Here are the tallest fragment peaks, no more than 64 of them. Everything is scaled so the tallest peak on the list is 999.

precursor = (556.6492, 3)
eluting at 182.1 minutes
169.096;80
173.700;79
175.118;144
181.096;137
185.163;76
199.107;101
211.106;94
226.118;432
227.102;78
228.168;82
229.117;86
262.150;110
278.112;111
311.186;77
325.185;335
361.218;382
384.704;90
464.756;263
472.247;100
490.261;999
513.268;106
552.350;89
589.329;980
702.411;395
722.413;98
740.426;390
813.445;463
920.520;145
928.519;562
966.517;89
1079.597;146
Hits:
* KVPQVSTPT(fo)LVEVSR 90%
PTMs: formylation on T9; Molecular formula: C73H126N20O24; Monoisotopic mass: 1666.9254 Da; Explained intensity: 92%; Bonds covered: 9 of 14; Precursor neutral mass: 1666.926 Da
What each peak is:
169.096;80 (?)
173.700;79 (?)
175.118;144 (y1)
181.096;137 (internal TP-18)
185.163;76 (?)
199.107;101 (internal TP)
211.106;94 (internal VE-18)
226.118;432 (internal PQ)
227.102;78 (internal PT(fo))
228.168;82 (b2)
229.117;86 (internal VE)
262.150;110 (y2)
278.112;111 (?)
311.186;77 (b6-18^2)
325.185;335 (internal VPQ)
361.218;382 (y3)
384.704;90 (?)
464.756;263 (y8^2)
472.247;100 (y4-18)
490.261;999 (y4)
513.268;106 (internal PQVST)
552.350;89 (b5)
589.329;980 (y5)
702.411;395 (y6)
722.413;98 (b7-18)
740.426;390 (b7)
813.445;463 (y7-18)
920.520;145 (?)
928.519;562 (y8)
966.517;89 (b9)
1079.597;146 (b10)

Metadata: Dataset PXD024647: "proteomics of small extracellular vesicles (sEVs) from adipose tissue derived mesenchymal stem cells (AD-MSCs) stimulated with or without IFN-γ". This one is from Homo sapiens. Sample conditions: strain: adipose tissue-derived mesenchymal stem cells (passage 4); material: small extracellular vesicles from culture supernatant; treatment: none (control); medium: serum-free advanced DMEM with GlutaMAX; time: 48 h conditioning; extract: ultracentrifugation-enriched small extracellular vesicles, tryptic digest. The proteins had been digested by trypsin. Data were collected on Q Exactive HF.